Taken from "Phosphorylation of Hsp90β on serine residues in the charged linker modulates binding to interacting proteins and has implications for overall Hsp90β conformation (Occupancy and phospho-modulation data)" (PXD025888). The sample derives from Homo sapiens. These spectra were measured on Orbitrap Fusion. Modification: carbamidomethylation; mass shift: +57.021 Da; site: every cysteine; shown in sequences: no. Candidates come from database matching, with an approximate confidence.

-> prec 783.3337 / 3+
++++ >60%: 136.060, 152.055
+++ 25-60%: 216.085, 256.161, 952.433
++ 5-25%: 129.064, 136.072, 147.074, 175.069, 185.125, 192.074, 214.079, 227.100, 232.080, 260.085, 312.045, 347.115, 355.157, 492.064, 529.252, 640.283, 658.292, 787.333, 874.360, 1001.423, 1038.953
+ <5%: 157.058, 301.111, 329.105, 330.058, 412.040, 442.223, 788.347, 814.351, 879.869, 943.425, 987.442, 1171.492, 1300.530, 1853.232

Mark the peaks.
a2 at 147.074; b2-H2O at 157.058; b2 at 175.069; y1 at 185.125; b3-H2O at 214.079; int. PE at 227.100; y2 at 256.161; int. SGD at 260.085; b4-H2O at 329.105; b4 at 347.115; int. PEQ at 355.157; y4 at 442.223; y5 at 529.252; y6-H2O at 640.283; y6 at 658.292; y7 at 787.333; y7 isotope at 788.347; b8 at 814.351; y8 at 874.360; y15-NH3 2+ at 879.869; y17-H3PO4 2+ at 952.433; y9 at 987.442; y17 2+ at 1001.423; y11-H3PO4 at 1171.492; y12-H3PO4 at 1300.530

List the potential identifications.
SSGDPEQIK[Label:13C(6)15N(2)]EDS[Phospho]LSEESADAR[Label:13C(6)15N(4)], 99%

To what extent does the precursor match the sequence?
Theory gives m/z 783.3346; the error is then -1.1 ppm.

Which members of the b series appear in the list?
b2, b4 and b8.

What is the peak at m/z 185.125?
m/z: 185.125 | Ion: y1 | Description: the last residue (R), charge 1+

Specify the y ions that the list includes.
y1, y2, y4, y5, y6, y7, y8, y9 and y17.